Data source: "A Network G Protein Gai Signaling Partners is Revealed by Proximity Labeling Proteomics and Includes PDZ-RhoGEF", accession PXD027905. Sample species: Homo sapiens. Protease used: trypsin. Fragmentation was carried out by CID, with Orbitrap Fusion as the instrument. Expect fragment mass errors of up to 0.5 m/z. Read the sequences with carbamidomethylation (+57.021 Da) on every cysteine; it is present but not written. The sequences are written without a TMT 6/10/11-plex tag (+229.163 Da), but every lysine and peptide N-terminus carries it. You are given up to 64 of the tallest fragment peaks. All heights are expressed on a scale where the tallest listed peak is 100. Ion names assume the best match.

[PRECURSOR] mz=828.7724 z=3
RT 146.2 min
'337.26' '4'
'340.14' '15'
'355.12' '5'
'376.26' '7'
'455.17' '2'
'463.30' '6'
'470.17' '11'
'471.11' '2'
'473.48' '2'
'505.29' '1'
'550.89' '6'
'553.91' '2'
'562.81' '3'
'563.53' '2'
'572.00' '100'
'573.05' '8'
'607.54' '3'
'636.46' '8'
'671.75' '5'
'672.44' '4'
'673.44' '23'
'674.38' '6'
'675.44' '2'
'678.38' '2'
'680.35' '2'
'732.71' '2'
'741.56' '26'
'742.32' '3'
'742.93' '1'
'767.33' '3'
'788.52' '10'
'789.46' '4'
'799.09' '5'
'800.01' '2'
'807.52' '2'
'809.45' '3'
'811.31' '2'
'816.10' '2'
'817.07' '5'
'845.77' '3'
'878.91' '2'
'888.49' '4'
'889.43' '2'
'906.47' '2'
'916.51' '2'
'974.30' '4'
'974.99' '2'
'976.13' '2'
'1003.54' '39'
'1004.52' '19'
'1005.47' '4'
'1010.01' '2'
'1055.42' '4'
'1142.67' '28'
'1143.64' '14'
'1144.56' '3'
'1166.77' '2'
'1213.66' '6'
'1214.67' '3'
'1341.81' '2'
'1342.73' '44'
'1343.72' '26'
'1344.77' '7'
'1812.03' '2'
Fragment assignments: y4(2+) at 337.26, b3(2+) at 340.14, y1 at 376.26, y2 at 463.30, y8-H2O(2+) at 562.81, y8(2+) at 572.00, b8(2+) at 607.54, y9(2+) at 636.46, y4 at 673.44, y4 13C at 674.38, b3 at 678.38, y11(2+) at 741.56, y5 at 788.52, y5 13C at 789.46, y12(2+) at 799.09, b5 at 888.49, b5 13C at 889.43, b13(2+) at 906.47, y6 at 916.51, b6 at 1003.54, b6 13C at 1004.52, y8 at 1142.67, y8 13C at 1143.64, b8 at 1213.66, b8 13C at 1214.67, b9 at 1342.73, b9 13C at 1343.72
Proposed peptide: WFDPLDPLEPEQDPLSK
Confidence: almost certain, 99%
Modifications: only the fixed ones
Precursor mass error: -1.5 ppm
Share of listed intensity explained: 78%
Bonds covered: 10 of 16
Protein: Signal-induced proliferation-associated 1-like protein 3 (SIPA1L3, O60292)
Residues: 1287-1303
Taxon: Homo sapiens
Measured neutral mass: 2483.295 Da
Stretches of unproven order: W1-D3, P4-L5, P7-L8, P10-E11, P14-L15